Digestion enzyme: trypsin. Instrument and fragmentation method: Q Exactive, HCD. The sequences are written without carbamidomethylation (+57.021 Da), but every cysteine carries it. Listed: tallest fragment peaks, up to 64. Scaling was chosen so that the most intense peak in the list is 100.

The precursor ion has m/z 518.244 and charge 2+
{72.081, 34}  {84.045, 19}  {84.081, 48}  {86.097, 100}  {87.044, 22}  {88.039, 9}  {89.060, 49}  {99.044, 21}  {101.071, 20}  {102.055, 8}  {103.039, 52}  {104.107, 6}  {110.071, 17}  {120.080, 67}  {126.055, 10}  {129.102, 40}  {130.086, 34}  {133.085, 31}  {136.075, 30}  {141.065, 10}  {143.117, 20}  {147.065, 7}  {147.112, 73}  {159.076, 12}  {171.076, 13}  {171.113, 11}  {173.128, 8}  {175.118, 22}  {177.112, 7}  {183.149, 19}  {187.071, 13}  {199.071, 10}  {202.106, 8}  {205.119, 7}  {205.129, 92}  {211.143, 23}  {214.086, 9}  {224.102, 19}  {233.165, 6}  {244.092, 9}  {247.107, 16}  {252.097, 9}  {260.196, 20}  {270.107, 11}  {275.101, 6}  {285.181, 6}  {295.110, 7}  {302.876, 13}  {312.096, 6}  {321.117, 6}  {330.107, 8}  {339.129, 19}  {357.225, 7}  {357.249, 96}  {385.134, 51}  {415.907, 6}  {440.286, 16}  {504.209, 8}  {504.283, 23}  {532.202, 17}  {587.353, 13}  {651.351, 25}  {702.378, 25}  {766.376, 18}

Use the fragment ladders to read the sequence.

The neutral mass is 1034.473 Da for the 2+ precursor at m/z 518.244.

y series | from C-terminus | start H2O + H+ (19.018):
y1 147.112: +128.094 = K
y2 260.196: +113.084 = L/I
y3 357.249: +97.053 = P
y4 504.283: +147.034 = M(+15.99)
y5 651.351: +147.068 = F
y6 766.376: +115.025 = D
From: last y ion; to: whole peptide (MH+); difference: 269.10 = an unresolved gap

b ions, from the N-terminus, starting at a proton (1.007):
b ion 199.071: +198.064 = an unresolved gap
b ion 270.107: +71.036 = A
b ion 385.134: +115.027 = D
b ion 532.202: +147.068 = F

These steps get as far as [198.064]ADFM(ox)PLK, leaving the gaps open. Mass does not tell L from I, so L stands for either.

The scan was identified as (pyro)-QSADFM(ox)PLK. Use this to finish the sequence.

198.064 Da is (pyro)-QS, whose residues add up to 198.064.
Total: 1034.474 Da calculated, 1034.473 Da from the precursor.

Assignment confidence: 99%
Fragment matches:
147.112,y1
260.196,y2
357.249,y3
504.283,y4
651.351,y5
766.376,y6
199.071,b2
270.107,b3
385.134,b4
532.202,b5
129.102,y1-H2O
130.086,y1-NH3
440.286,y4-CH4SO
587.353,y5-CH4SO
702.378,y6-CH4SO
252.097,b3-H2O
84.045,a1
171.076,a2
504.209,a5
141.065,SA-H2O internal
159.076,SA internal
183.149,PL-CO internal
187.071,AD internal
211.143,PL internal
295.110,FM(ox) internal
84.081,immonium K-NH3
86.097,immonium L/I
88.039,immonium D
101.071,immonium Q
120.080,immonium F